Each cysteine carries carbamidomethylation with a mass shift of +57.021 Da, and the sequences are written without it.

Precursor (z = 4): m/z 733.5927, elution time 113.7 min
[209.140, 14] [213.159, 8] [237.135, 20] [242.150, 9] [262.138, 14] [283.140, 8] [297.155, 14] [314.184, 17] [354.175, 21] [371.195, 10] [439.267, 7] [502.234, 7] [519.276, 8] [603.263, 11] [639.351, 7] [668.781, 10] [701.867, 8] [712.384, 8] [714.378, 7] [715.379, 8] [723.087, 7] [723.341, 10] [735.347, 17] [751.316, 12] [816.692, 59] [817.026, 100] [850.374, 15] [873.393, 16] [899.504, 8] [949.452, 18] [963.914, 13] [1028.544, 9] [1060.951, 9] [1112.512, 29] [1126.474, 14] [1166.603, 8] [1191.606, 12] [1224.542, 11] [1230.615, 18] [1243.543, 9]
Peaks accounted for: y2 +DK at 262.138, y5 +ASV at 519.276, y7 +SE at 735.347, y8 +D at 850.374, y9 +V at 949.452, y10 +Y at 1112.512, y11 +M at 1243.543, y17²⁺ at 963.914, y19²⁺ +GH at 1060.951, y20²⁺ +M at 1126.474, y20³⁺ at 751.316, y22²⁺ +PV at 1224.542, y22³⁺ at 816.692, y24³⁺ +GI at 873.393, b3 +[+43.0058]-AAK at 314.184, b3-NH3 at 297.155, b4-NH3 at 354.175, y22³⁺+i at 817.026
First choice: [+43.0058]-AAKGIPVMGHSEGICHMYVDSEASVDK (prob. 90%)
Modifications: carbamylation on the N-terminus
Formula: C123H195N35O42S3
Precursor error: +1.9 ppm
Intensity explained: 65%
Organism: Homo sapiens
Precursor neutral mass: 2930.342 Da
Residues whose order the peaks leave open: A1-K3, G4-I5, P6-V7, G9-H10, S11-H16, S21-E22, A23-V25, D26-K27

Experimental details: The specimen is from Homo sapiens. The sample: strain: LoVo. Proteolysis was carried out with trypsin. Fragmentation | HCD.